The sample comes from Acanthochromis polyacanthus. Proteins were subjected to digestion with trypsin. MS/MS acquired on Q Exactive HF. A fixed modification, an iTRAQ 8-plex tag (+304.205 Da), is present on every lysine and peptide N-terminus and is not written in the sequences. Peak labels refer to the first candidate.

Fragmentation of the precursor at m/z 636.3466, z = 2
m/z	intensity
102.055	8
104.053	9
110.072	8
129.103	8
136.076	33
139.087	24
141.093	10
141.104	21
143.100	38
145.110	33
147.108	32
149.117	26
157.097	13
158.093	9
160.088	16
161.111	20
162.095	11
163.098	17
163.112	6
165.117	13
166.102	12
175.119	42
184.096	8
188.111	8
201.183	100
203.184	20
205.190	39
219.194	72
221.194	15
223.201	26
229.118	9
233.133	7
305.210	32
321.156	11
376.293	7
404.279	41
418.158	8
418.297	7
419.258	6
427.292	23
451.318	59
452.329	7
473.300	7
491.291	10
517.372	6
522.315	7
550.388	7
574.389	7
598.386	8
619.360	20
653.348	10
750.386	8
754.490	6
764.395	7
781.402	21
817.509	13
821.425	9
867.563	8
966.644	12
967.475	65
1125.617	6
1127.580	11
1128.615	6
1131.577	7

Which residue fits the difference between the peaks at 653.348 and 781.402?
It works out to 128.054, which fits glutamine (Q) (residue mass 128.059).

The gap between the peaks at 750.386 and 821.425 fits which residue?
Here the gap is 71.039, a match for alanine (A) with its residue mass of 71.037.

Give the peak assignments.
175.119 y1
653.348 y5
781.402 y6
491.291 b1
619.360 b2
750.386 b3
821.425 b4
158.093 y1-NH3
321.156 y2-NH3
104.053 M immonium
136.076 Y immonium
305.210 tag ion

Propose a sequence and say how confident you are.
{"WQMALYR": 0.99}